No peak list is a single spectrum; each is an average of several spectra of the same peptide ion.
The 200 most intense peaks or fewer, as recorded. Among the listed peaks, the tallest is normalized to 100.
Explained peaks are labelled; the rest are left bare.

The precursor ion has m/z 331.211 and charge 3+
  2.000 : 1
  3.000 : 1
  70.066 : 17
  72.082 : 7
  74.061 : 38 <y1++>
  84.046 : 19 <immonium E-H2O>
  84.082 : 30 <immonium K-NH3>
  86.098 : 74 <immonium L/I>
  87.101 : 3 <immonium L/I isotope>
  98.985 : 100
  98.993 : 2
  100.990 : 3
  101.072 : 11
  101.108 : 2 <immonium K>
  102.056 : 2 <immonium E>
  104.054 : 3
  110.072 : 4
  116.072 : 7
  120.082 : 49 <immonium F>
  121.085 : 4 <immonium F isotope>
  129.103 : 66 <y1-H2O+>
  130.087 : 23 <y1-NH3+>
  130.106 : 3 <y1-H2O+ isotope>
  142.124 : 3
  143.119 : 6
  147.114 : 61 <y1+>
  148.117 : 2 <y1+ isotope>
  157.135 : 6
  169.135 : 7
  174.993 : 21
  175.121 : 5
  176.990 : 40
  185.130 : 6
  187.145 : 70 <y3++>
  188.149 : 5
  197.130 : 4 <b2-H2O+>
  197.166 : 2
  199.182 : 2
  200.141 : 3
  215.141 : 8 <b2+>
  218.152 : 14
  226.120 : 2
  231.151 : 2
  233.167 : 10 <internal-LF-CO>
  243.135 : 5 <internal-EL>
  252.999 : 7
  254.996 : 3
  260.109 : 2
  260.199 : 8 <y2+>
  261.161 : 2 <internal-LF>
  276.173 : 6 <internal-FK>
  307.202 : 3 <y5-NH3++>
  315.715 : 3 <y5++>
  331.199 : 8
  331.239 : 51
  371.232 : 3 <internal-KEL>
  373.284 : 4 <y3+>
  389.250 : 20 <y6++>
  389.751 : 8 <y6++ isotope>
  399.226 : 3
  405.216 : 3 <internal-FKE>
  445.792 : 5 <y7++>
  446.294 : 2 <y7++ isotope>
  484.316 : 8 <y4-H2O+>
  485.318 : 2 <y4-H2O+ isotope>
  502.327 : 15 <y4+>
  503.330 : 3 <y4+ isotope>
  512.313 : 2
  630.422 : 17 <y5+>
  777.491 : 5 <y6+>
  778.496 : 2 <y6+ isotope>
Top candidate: TLFKELIK
Confidence: confident
Modifications: none
Formula: C48H82N10O12
Monoisotopic mass: 990.6114 Da
Residues whose order the peaks leave open: none

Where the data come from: The sample comes from Escherichia coli. Ion dissociation was performed by HCD.